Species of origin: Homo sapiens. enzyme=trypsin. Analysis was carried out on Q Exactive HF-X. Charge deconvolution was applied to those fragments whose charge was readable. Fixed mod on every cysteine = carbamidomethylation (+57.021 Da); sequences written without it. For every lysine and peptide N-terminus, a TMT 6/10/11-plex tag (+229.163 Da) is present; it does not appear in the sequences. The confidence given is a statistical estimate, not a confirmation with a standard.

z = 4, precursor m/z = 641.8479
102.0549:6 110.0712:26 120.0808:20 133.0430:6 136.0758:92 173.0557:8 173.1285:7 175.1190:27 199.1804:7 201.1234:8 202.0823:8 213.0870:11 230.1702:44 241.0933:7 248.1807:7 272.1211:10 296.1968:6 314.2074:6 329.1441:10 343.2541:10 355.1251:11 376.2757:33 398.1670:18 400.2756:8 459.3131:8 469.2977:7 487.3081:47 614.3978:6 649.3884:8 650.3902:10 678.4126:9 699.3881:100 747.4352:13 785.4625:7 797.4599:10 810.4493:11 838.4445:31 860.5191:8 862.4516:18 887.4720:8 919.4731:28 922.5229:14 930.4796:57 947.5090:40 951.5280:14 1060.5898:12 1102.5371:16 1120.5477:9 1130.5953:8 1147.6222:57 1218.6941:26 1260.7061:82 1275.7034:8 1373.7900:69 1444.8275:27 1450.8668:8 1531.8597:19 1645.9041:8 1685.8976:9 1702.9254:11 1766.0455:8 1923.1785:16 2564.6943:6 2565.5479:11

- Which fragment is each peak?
  175.1190 → y1 +R
947.5090 → y8
1060.5898 → y9 +L
1147.6222 → y10 +S
1260.7061 → y11 +L
1373.7900 → y12 +L
1444.8275 → y13 +A
1531.8597 → y14 +S
1645.9041 → y15 +N
1702.9254 → y16 +G
343.2541 → b1 +L
400.2756 → b2 +G
487.3081 → b3 +S
699.3881 → b5 +PD
862.4516 → b6 +Y
919.4731 → b7 +G
1120.5477 → b9 +NS
930.4796 → y8-NH3
1130.5953 → y10-NH3
1685.8976 → y16-NH3
469.2977 → b3-H2O
1102.5371 → b9-H2O
459.3131 → a3
173.1285 → int. LS-CO
201.1234 → int. LS
202.0823 → int. NS
213.0870 → int. PD
296.1968 → int. LLS-H2O
314.2074 → int. LLS
136.0758 → immonium Y
230.1702 → whole tag

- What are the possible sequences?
  LGSPDYGNSALLSLPGYRPTTR (confident)